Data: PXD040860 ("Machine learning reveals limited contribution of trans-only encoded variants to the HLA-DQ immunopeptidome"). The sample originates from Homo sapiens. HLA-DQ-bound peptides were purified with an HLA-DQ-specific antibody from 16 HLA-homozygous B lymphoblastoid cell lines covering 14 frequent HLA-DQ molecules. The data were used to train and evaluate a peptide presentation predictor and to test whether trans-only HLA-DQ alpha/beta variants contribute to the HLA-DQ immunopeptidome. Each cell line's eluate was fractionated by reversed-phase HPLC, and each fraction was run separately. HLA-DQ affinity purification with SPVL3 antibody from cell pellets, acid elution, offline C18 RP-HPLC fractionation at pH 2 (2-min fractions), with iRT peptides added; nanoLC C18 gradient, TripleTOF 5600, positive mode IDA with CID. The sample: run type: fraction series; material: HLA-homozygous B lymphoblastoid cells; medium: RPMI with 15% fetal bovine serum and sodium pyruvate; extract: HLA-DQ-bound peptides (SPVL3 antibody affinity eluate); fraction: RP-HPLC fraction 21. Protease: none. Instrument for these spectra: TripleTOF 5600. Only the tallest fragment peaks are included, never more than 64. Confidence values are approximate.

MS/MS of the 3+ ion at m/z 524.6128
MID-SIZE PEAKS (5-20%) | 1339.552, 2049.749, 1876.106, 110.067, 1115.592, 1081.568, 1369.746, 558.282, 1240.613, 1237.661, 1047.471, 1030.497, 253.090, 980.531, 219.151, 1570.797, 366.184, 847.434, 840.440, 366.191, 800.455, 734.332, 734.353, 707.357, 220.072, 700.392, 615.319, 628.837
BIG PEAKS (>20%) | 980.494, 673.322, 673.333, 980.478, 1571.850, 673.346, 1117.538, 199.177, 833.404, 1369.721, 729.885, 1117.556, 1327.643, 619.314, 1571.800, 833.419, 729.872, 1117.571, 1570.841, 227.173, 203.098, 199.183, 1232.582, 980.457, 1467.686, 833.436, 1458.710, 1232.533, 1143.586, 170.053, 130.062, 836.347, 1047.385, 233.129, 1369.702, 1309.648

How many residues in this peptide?
13 residues long.

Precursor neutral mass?
The neutral mass is 1570.817 Da, from (m/z − 1.00728) × 3.

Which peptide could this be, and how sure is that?
IIIDHFVDRPYPS [99%]

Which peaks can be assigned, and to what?
a2 199.183 | b2 227.173 | y5 619.314 | y11^2+ 673.333 | y12^2+ 729.872 | y6 734.353 | y7 833.419 | y8 980.478 | y9 1117.538 | y10 1232.582 | y11-H2O 1327.643 | b11 1369.721 | y12 1458.710

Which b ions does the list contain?
b2 and b11.

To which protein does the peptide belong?
Autophagy-related protein 13 (ATG13, O75143), residues 210 to 222.